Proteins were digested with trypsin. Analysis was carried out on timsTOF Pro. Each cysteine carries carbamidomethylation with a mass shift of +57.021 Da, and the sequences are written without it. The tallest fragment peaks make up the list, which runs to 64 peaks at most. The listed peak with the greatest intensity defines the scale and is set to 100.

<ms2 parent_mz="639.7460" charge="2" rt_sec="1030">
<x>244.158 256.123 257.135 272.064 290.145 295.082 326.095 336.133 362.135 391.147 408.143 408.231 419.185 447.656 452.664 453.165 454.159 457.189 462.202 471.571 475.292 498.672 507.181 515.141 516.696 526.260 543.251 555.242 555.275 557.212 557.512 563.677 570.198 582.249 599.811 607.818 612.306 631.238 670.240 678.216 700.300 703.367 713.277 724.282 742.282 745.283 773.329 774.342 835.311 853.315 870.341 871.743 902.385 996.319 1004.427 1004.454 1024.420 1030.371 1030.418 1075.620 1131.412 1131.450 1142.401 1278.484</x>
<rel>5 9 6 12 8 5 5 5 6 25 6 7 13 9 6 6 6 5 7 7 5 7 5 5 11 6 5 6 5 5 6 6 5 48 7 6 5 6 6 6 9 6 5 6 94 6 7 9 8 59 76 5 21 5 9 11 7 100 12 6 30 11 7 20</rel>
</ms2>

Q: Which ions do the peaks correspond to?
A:
290.145 y2
419.185 y3
582.249 y4
742.282 y5
870.341 y6
1030.371 y7
1131.412 y8
724.282 y5-H2O
853.315 y6-NH3
507.181 y7-NH3++
557.212 y8-H2O++
391.147 b3-H2O
631.238 precursor-NH3++
1278.484 precursor

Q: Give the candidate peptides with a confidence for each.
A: {"FTCQCYEDR": "99%"}

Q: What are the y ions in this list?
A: y2, y3, y4, y5, y6, y7 and y8.

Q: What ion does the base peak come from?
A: It is y7 at m/z 1030.371: the last 7 residues (CQCYEDR), charge 1+.